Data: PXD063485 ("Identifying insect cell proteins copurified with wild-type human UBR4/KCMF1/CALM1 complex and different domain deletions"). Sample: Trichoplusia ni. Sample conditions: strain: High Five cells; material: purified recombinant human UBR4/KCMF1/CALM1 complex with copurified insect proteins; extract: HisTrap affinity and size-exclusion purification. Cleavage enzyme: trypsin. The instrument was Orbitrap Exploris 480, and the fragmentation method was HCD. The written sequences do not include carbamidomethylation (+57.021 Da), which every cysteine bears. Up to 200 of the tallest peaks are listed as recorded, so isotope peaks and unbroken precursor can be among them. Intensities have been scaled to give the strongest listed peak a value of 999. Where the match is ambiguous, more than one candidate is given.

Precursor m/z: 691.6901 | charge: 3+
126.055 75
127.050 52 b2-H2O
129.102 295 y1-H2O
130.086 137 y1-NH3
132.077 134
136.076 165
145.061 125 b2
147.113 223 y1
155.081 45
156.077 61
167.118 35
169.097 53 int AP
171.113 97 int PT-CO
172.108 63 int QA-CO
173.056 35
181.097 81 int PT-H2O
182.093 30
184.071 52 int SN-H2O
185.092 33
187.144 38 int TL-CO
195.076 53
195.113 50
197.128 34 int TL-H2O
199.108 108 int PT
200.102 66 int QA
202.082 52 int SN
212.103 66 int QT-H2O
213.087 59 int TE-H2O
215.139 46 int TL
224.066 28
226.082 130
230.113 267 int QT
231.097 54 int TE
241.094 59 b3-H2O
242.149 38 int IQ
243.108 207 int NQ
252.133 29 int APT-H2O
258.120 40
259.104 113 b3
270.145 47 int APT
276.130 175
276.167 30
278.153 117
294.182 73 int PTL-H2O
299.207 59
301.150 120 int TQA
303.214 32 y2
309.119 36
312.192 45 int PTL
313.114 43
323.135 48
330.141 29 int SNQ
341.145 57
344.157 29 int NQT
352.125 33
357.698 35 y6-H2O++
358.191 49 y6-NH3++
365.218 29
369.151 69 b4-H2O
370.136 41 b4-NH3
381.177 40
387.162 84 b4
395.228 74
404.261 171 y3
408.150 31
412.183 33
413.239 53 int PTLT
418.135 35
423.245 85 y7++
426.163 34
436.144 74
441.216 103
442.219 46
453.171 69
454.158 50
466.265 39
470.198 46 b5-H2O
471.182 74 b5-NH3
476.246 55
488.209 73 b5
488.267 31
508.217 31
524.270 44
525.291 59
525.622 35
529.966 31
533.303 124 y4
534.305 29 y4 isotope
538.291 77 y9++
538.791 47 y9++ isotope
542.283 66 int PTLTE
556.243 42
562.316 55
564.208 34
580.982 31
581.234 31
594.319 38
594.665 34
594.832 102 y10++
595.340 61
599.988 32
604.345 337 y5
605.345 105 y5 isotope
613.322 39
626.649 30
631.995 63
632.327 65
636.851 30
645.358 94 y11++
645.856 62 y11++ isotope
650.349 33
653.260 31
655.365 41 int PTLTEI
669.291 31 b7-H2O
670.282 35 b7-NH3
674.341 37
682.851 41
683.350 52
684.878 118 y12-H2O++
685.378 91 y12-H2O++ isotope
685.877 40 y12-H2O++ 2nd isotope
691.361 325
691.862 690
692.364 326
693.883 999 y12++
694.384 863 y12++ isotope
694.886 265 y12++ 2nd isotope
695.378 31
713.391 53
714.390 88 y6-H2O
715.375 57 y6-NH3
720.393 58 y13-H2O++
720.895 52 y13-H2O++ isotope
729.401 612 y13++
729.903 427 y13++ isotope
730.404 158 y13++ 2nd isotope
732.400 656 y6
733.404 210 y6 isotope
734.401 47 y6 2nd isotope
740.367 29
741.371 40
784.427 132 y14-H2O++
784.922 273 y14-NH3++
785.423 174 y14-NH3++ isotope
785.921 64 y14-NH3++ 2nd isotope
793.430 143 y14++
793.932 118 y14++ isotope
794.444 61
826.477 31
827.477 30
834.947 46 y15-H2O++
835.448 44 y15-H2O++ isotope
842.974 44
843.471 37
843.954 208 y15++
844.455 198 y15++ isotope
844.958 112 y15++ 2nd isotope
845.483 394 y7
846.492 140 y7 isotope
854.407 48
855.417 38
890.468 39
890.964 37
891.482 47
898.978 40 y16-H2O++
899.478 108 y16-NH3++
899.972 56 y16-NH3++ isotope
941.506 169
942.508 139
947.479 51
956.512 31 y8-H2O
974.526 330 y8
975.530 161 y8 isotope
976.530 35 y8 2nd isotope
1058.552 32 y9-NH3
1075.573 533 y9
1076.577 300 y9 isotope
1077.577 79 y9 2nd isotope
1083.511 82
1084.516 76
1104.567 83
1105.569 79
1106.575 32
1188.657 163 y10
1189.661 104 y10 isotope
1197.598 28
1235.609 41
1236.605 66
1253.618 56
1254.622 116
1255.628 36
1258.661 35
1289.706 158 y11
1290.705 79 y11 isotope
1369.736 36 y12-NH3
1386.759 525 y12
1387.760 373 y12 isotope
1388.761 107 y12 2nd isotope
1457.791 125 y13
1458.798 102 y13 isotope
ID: GSNQTQAPTLTEIQAETRK
How sure: 99%
Runners-up: nothing close
Precursor mass error: -0.6 ppm; Matched intensity: 71%; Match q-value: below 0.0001; Observed mass: 2072.048 Da; Order taken from the database: G1-S2